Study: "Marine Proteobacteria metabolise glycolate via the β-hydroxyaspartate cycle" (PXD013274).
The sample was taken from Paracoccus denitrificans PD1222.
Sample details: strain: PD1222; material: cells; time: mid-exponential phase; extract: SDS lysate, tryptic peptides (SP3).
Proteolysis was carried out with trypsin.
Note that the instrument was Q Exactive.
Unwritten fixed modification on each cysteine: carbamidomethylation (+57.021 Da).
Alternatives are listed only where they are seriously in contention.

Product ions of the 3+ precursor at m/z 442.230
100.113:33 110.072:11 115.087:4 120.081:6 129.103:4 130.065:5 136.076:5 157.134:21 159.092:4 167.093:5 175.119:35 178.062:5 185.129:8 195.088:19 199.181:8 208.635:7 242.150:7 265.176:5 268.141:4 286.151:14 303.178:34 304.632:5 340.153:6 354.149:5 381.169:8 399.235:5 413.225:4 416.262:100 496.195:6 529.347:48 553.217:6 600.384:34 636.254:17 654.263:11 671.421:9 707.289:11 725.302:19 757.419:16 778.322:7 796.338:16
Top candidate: GHWDGTAAIIQR 0.99
PTMs: none; Chemical formula: C58H89N19O17; Intensity explained: 82%; Bond coverage: 10 of 11; Taxon: Paracoccus denitrificans; Neutral mass: 1323.668 Da
Annotated peaks:
* 175.119 = y1
* 303.178 = y2
* 416.262 = y3
* 208.635 = y3++
* 529.347 = y4
* 265.176 = y4++
* 600.384 = y5
* 671.421 = y6
* 195.088 = b2
* 381.169 = b3
* 496.195 = b4
* 553.217 = b5
* 654.263 = b6
* 725.302 = b7
* 796.338 = b8
* 286.151 = y2-NH3
* 399.235 = y3-NH3
* 636.254 = b6-H2O
* 707.289 = b7-H2O
* 354.149 = b7-H2O++
* 778.322 = b8-H2O
* 167.093 = a2
* 157.134 = internal-AI-CO
* 185.129 = internal-AI
* 242.150 = internal-IQ
* 110.072 = H immonium
* 159.092 = W immonium